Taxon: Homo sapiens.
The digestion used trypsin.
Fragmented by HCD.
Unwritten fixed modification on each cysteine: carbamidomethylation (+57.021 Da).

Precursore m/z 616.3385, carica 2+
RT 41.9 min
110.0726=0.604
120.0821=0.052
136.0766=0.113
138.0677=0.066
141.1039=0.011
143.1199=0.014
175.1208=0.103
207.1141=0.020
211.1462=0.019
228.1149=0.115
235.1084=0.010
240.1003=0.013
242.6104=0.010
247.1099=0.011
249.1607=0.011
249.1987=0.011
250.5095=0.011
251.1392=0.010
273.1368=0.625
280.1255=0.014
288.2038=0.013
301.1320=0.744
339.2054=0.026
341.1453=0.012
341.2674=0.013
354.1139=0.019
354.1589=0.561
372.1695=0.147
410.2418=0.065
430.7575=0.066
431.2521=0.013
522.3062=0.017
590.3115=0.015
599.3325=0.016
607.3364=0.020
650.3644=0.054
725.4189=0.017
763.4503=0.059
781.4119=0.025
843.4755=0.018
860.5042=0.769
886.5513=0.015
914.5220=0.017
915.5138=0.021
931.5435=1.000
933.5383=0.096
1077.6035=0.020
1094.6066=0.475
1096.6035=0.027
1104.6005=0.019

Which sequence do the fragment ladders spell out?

The precursor ion at m/z 616.3385 carries charge 2+, so its neutral mass is 1230.662 Da.

From the C-terminus, the y series, with water plus one proton (19.018) as its origin:
y1 175.1208: +156.1030 = R
y2 288.2038: +113.0830 = L/I
y4 522.3062: +234.1024 = a gap (could be A + Y, or F + S, or H + P, in either order)
y5 650.3644: +128.0582 = Q
y6 763.4503: +113.0859 = L/I
y7 860.5042: +97.0539 = P
y8 931.5435: +71.0393 = A
y9 1094.6066: +163.0631 = Y
Between the last y ion and the whole peptide (MH+): 137.06 = H

b ions in order from the N-terminus, measured from a proton (1.007):
b2 301.1320: +300.1247 = a gap (could be H + Y, or N + W, in either order)
b3 372.1695: +71.0375 = A
b 781.4119: +409.2424 = a stretch that the mass alone does not identify
How far from the last b ion to MH+ minus water? 432.25 = a stretch that the mass alone does not identify

Across the two ladders, b 781.4119 to the complement of y 522.3062: 71.04 = A
Across the two ladders, b 781.4119 to the complement of y 288.2038: 163.06 = Y

So the match is HYAPLQAYLR, and its mass works out to 1230.651 Da. Caveat: nothing in these steps tells L from I.

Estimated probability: 99%
Peak assignments: immonium H at 110.0726, immonium Y at 136.0766, y1 at 175.1208, int(YA-CO) at 207.1141, int(PL) at 211.1462, int(YA) at 235.1084, a2 at 273.1368, y2 at 288.2038, b2 at 301.1320, int(PLQ) at 339.2054, b3-H2O at 354.1589, b3 at 372.1695, int(APLQ) at 410.2418, y7++ at 430.7575, y4 at 522.3062, p-H2O++ at 607.3364, y5 at 650.3644, y6 at 763.4503, b7 at 781.4119, y7-NH3 at 843.4755, y7 at 860.5042, y8-NH3 at 914.5220, y8 at 931.5435, y9 at 1094.6066